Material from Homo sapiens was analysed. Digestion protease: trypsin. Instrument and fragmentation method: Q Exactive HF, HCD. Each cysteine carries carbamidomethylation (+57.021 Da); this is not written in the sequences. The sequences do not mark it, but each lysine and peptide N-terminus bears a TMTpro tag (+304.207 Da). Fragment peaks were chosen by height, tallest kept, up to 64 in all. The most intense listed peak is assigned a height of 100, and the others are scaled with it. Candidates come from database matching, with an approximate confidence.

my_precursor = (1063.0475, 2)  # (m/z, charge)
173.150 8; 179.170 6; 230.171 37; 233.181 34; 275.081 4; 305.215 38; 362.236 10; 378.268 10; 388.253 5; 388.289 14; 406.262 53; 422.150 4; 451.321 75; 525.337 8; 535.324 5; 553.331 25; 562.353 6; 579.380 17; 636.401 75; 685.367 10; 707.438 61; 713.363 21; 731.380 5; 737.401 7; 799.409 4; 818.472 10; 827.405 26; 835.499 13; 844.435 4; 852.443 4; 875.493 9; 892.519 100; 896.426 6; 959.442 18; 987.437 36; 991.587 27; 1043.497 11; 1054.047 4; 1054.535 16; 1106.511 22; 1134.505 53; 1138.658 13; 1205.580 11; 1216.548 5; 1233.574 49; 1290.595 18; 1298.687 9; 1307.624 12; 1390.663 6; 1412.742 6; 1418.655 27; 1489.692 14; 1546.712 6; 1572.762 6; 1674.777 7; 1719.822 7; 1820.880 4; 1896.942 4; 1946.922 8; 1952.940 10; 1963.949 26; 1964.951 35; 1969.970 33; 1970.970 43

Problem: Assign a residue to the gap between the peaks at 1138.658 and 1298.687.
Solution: The interval measures 160.029 and matches cysteine (C) with carbamidomethylation, residue mass 160.031.

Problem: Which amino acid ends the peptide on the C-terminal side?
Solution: Lysine, symbol K.

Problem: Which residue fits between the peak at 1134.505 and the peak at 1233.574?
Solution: Gap of 99.069 observed, consistent with residue mass 99.068 for valine (V).

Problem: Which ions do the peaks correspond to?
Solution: 451.32 is y1 +K, 579.38 is y2 +Q, 636.40 is y3 +G, 707.44 is y4 +A, 835.50 is y5 +Q, 892.52 is y6 +G, 991.59 is y7 +V, 1138.66 is y8 +F, 1298.69 is y9 +C, 1412.74 is y10 +N, 1572.76 is y11 +C, 1719.82 is y12 +F, 406.26 is b1 +T, 553.33 is b2 +F, 713.36 is b3 +C, 827.41 is b4 +N, 987.44 is b5 +C, 1134.51 is b6 +F, 1233.57 is b7 +V, 1290.60 is b8 +G, 1418.66 is b9 +Q, 1489.69 is b10 +A, 1546.71 is b11 +G, 1674.78 is b12 +Q, 562.35 is y2-NH3, 818.47 is y5-NH3, 875.49 is y6-NH3, 535.32 is b2-H2O, 1216.55 is b7-NH3, 378.27 is a1, 525.34 is a2, 685.37 is a3, 799.41 is a4, 959.44 is a5, 1106.51 is a6, 1205.58 is a7, 1390.66 is a9, 1054.05 is precursor-H2O²⁺, 1054.54 is precursor-NH3²⁺, 275.08 is int CN, 422.15 is int FCN, 305.22 is whole tag

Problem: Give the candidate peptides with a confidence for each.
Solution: TFCNCFVGQAGQK 99%

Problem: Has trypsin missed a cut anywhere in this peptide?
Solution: None present.

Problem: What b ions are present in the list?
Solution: b1, b2, b3, b4, b5, b6, b7, b8, b9, b10, b11 and b12.

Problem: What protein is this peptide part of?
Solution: Phospholipase A-2-activating protein (PLAA, Q9Y263), residues 662 to 674.

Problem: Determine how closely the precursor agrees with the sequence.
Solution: Calculated m/z: 1063.0444; error: +3.0 ppm.